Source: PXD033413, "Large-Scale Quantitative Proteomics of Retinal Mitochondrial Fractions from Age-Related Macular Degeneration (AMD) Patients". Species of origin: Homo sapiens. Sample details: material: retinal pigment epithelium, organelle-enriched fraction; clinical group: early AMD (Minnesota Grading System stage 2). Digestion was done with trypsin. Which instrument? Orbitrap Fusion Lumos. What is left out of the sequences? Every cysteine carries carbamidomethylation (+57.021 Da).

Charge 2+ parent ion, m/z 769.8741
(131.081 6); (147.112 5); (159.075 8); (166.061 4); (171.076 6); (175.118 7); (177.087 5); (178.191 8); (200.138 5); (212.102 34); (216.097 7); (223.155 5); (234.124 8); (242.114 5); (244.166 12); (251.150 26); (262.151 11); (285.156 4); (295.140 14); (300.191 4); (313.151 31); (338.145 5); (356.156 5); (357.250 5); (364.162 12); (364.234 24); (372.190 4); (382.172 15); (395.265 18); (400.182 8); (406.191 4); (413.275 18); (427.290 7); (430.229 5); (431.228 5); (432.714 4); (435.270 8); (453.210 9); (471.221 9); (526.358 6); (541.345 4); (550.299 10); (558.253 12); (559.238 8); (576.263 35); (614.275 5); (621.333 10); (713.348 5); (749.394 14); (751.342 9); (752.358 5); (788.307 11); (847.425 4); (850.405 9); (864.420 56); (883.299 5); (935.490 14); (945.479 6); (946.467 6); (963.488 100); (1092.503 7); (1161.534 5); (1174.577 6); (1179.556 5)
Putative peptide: LHLADAQDVPNTSAS (confident)
Molecular formula: C64H103N19O25
Calculated mass: 1537.7372 Da
Error: -2.3 ppm
Matched intensity: 62%
Cleavages seen: 10 of 14
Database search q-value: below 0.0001
Protein match: Coiled-coil domain-containing protein 28A (CCDC28A, Q8IWP9)
Location: 260-274
Precursor neutral mass: 1537.734 Da
Residues whose order the peaks leave open: L1-H2, P10-N11, T12-S13, A14-S15
Fragment assignments:
* 159.075 = y2-18
* 177.087 = y2
* 212.102 = int PN
* 216.097 = int NT
* 223.155 = a2
* 251.150 = b2
* 295.140 = int PNT-18
* 313.151 = int PNT
* 364.234 = b3
* 400.182 = int PNTS
* 432.714 = b8^2
* 435.270 = b4
* 471.221 = int PNTSA
* 550.299 = b5
* 558.253 = y6-18
* 559.238 = y6-17
* 576.263 = y6
* 621.333 = b6
* 749.394 = b7
* 864.420 = b8
* 935.490 = a9
* 945.479 = b9-18
* 946.467 = b9-17
* 963.488 = b9
* 1174.577 = b11